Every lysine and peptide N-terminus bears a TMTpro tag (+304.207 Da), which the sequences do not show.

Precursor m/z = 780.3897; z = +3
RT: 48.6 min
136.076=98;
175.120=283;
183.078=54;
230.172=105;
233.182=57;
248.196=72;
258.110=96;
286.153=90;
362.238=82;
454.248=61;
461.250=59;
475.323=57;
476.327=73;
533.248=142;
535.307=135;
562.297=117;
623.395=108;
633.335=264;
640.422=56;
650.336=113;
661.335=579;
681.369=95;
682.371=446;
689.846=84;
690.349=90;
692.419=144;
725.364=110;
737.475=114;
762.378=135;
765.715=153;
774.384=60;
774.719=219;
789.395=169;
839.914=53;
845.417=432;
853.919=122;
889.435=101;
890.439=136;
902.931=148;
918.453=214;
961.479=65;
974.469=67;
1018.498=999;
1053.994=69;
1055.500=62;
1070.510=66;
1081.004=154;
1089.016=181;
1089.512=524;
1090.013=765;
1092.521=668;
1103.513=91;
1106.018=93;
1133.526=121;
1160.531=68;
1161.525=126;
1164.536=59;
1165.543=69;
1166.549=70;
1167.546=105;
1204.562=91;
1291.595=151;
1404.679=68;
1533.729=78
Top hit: TEDRELSADGAQEATGTQR - 99%
Modified residues: only the fixed ones | Calculated monoisotopic mass: 2338.1321 Da | Mass error: +6.5 ppm | Explained intensity: 51% | Backbone bonds with an ion: 15 of 18 | Protein match: Ubiquitin carboxyl-terminal hydrolase 8 (Usp8, Q80U87) | Order taken from the database: T1-E2, G16-Q18
Peak annotations: 175.120 y1 | 258.110 internal QE | 286.153 y2-NH3 | 461.250 y4 | 535.307 b2 | 562.297 y5 | 633.335 y6 | 650.336 b3 | 661.335 b9++ | 689.846 b10++ | 690.349 b10++ isotope | 725.364 b11++ | 762.378 y7 | 774.384 precursor-H2O+++ | 774.719 precursor-NH3+++ | 789.395 b12++ | 845.417 y16++ | 853.919 b13++ | 889.435 b14++ | 890.439 y8 | 902.931 y17++ | 918.453 b5-NH3 | 961.479 y9 | 1018.498 y10 | 1133.526 y11 | 1204.562 y12 | 1291.595 y13 | 1404.679 y14 | 1533.729 y15

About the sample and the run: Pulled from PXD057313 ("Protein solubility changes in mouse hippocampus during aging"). The biological source of the sample is Mus musculus. Conditions of this sample: run type: fraction series; material: hippocampus; fraction: 8. The sample was digested using trypsin. MS2 spectra: HCD, acquired on Orbitrap Exploris 480.